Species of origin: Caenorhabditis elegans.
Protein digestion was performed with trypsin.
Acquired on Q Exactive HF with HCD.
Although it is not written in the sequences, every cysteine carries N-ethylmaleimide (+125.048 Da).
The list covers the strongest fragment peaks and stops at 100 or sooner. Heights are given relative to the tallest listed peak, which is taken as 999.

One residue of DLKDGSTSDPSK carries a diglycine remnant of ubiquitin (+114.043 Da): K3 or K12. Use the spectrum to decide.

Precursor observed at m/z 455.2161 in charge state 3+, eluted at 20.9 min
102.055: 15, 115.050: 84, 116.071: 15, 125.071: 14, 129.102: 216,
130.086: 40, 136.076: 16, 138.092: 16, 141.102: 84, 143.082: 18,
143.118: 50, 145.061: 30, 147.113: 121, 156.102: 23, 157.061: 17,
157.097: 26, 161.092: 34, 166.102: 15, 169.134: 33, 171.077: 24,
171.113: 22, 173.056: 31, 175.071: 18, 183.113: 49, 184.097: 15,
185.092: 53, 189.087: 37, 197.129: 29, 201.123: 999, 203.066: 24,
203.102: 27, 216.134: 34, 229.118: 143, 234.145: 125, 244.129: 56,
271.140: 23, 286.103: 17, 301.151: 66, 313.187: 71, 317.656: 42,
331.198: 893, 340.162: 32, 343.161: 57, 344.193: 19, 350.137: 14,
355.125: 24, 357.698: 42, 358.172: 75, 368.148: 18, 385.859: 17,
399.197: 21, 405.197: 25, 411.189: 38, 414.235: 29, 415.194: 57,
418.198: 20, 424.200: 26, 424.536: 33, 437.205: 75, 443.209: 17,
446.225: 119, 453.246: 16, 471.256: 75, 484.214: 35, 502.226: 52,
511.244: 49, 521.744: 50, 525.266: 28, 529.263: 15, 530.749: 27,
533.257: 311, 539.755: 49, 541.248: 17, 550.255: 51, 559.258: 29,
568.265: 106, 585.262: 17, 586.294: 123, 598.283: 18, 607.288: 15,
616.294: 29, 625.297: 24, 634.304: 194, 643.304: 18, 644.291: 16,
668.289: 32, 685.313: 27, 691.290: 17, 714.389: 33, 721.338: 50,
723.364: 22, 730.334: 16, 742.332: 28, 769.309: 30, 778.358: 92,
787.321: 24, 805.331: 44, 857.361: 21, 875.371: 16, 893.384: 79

Take y3 at 331.198, y5 at 533.257 and y6 at 634.304: this evidence fits K3 and not K12. The site is K3, that is, DLK[GG]DGSTSDPSK.

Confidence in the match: near certain
Labelled peaks: y1-H2O = 129.10; y1-NH3 = 130.09; internal GS = 145.06; y1 = 147.11; y3-H2O²⁺ = 157.10; internal ST-CO = 161.09; y3²⁺ = 166.10; internal ST-H2O = 171.08; internal DG = 173.06; internal SD-CO = 175.07; internal PS = 185.09; internal ST = 189.09; a2 = 201.12; internal SD = 203.07; y2-H2O = 216.13; b2 = 229.12; y2 = 234.15; y3-H2O = 313.19; y6²⁺ = 317.66; y3 = 331.20; internal K[GG]D = 358.17; internal K[GG]DG = 415.19; y4 = 446.23; b3-H2O = 453.25; b3 = 471.26; internal K[GG]DGS = 502.23; y5 = 533.26; y10-H2O²⁺ = 559.26; y10²⁺ = 568.27; y6-H2O = 616.29; b5-H2O = 625.30; y6 = 634.30; b5 = 643.30; y7 = 721.34; b6 = 730.33; y8 = 778.36; y9-H2O = 875.37; y9 = 893.38